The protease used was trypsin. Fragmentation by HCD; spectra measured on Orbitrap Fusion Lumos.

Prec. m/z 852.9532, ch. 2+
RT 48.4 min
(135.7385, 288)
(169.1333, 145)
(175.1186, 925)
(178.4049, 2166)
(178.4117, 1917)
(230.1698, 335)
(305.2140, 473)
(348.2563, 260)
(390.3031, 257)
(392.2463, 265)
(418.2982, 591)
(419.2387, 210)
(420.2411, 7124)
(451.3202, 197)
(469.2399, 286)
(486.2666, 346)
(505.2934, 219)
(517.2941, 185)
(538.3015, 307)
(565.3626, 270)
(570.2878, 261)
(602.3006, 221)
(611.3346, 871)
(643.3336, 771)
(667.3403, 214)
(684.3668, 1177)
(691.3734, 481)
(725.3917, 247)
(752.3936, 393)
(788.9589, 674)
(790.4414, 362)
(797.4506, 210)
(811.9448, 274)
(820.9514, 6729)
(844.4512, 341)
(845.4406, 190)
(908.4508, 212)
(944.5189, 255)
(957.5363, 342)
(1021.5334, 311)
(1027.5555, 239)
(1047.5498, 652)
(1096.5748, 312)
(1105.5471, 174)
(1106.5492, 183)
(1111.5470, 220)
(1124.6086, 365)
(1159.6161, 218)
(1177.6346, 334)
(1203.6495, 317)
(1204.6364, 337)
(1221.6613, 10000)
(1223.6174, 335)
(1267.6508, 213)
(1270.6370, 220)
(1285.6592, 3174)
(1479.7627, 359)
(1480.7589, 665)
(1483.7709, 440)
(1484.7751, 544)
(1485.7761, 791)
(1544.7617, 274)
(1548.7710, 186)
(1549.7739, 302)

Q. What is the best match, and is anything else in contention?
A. [TMTpro]-DPPM[Oxidation]FIPTPVDR (99%)

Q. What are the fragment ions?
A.
175.1186,y1
305.2140,whole tag
392.2463,a1
420.2411,b1
469.2399,y4-NH3
486.2666,y4
517.2941,b2
570.2878,y5-NH3
602.3006,int(PPM[Oxidation]FI)
611.3346,y11-CH4SO++
643.3336,y11++
667.3403,y6-NH3
684.3668,y6
797.4506,y7
820.9514,p-CH4SO++
844.4512,b5-CH4SO
908.4508,b5
944.5189,y8
957.5363,b6-CH4SO
1021.5334,b6
1027.5555,y9-CH4SO
1124.6086,y10-CH4SO
1221.6613,y11-CH4SO
1267.6508,y11-H2O
1285.6592,y11

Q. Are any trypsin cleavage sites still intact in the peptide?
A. Zero missed sites.

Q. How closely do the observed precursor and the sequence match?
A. The m/z should be 852.9511 in theory, so the error is +2.4 ppm.

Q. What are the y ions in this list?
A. y1, y4, y6, y7, y8 and y11.

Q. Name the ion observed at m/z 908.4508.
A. m/z 908.4508: b5, the first 5 residues (DPPMF), charge 1+.